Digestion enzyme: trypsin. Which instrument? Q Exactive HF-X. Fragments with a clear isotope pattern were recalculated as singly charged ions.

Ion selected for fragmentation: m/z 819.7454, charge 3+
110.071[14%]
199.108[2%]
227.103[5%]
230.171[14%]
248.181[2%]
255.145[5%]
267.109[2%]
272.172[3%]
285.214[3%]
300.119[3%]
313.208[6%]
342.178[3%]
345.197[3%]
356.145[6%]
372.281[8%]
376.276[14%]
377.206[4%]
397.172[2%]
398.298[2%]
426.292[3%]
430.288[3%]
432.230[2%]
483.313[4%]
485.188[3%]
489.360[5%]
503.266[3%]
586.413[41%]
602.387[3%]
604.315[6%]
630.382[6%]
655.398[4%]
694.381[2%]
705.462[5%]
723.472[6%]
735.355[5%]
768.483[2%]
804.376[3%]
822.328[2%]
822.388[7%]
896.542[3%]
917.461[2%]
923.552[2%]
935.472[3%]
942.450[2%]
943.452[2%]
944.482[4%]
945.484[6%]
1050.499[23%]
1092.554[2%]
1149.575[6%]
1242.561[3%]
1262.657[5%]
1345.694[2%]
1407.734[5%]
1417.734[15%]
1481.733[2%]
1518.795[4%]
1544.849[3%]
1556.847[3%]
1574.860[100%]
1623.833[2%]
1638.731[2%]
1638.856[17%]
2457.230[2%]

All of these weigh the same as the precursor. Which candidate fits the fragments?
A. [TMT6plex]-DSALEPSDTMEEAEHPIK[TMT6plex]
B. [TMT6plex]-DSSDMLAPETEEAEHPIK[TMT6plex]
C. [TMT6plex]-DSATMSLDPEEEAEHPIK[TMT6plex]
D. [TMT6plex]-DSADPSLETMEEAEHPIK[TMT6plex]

Candidate C.

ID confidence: confident
Matched peaks:
y1	376.276
y2	489.360
y3	586.413
y4	723.472
y6	923.552
y10	1407.734
b1	345.197
b2	432.230
b3	503.266
b4	604.315
b5	735.355
b6	822.388
b7	935.472
b8	1050.499
y4-H2O	705.462
b6-H2O	804.376
b7-H2O	917.461
p	2457.230
PEE internal	356.145
PEEE internal	485.188
Imm-H	110.071
intact tag	230.171